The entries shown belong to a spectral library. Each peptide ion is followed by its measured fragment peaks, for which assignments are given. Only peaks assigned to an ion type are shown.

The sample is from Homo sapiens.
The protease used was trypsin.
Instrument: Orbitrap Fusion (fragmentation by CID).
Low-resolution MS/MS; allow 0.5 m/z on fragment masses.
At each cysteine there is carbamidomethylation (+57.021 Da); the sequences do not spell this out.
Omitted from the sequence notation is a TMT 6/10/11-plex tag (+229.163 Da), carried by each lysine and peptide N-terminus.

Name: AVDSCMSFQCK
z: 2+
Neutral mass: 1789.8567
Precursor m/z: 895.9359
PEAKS
1. 301.07  21 b1
2. 376.33  16 y1
3. 400.23  20 b2
4. 515.24  100 b3
5. 516.24  27 b3 isotope
6. 536.25  17 y2
7. 664.28  13 y3
8. 762.35  13 b5
9. 811.57  13 y4
10. 875.31  12 b6-18
11. 1029.31  12 y6
12. 1127.38  16 b8
13. 1128.48  12 b8 isotope
14. 1276.50  54 y8
//
Assignment confidence: 99%

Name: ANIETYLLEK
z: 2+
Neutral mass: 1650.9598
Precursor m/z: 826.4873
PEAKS
1. 376.20  95 y1
2. 415.30  45 b2
3. 505.21  43 y2
4. 618.30  58 y3
5. 657.25  82 b4
6. 731.37  60 y4
7. 817.47  100 precursor-18^2
8. 921.42  59 b6
9. 995.60  84 y6
10. 1016.51  41 b7-18
11. 1034.48  57 b7
12. 1124.59  81 y7
13. 1147.60  49 b8
14. 1276.60  99 b9
15. 1351.69  42 y9
//
Assignment confidence: 99%